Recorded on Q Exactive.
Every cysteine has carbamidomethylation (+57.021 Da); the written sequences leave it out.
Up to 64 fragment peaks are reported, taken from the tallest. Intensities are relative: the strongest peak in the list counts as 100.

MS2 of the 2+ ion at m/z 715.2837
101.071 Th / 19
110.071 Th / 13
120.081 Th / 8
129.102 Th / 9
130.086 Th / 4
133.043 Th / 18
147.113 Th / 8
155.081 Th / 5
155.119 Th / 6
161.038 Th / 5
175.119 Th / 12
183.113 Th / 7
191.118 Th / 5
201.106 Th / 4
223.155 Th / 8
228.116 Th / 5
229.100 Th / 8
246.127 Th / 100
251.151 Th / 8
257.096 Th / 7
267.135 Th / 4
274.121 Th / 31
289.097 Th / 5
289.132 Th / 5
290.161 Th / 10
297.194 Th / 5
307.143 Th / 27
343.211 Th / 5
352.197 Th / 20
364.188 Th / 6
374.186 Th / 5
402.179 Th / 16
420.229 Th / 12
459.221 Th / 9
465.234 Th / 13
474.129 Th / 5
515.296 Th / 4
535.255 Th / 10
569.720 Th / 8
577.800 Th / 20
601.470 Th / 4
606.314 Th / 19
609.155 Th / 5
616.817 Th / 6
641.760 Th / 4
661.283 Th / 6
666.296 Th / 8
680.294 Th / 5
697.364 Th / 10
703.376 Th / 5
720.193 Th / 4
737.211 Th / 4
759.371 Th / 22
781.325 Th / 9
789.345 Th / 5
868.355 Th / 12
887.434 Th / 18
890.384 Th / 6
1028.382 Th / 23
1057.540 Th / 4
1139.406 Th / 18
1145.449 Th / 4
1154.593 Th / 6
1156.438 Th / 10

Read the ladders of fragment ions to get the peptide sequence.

Taking the precursor at m/z 715.2837 with its charge of 2+, we get a neutral mass of 1428.553 Da.

y ladder from the C-terminus, baseline water + proton = 19.018:
y1 147.113: +128.095 = K
y2 307.143: +160.030 = C(+57.02)
y3 420.229: +113.086 = L/I
y4 535.255: +115.026 = D
y5 666.296: +131.041 = M
y6 781.325: +115.029 = D
y7 868.355: +87.030 = S
y8 1028.382: +160.027 = C(+57.02)
y9 1156.438: +128.056 = Q
From the final y ion to the whole peptide (MH+): 273.12 = tentatively C(+57.02) + L/I, or S + W, order unknown

b ions in order from the N-terminus, measured from a proton (1.007):
b2 274.121: +273.114 = tentatively C(+57.02) + L/I, or S + W, order unknown
b3 402.179: +128.058 = Q

These singly charged ions give only part of the sequence: [gap 273.114]QCSDMDLCK. Leu and Ile weigh the same, so both are written L.

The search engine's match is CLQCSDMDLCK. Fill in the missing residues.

273.114: C(+57.02)L, 273.115 by calculation
The whole peptide comes to 1428.551 Da, against 1428.553 measured.

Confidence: firm
Explained peaks: imm Q at 101.071, y1-H2O at 129.102, y1-NH3 at 130.086, a1 at 133.043, y1 at 147.113, a2 at 246.127, b2 at 274.121, internal QC at 289.097, y2-H2O at 289.132, y2 at 307.143, a3 at 374.186, b3 at 402.179, y3 at 420.229, y4 at 535.255, y9-H2O++ at 569.720, y5 at 666.296, y6 at 781.325, y7 at 868.355, y8 at 1028.382, y9-NH3 at 1139.406, y9 at 1156.438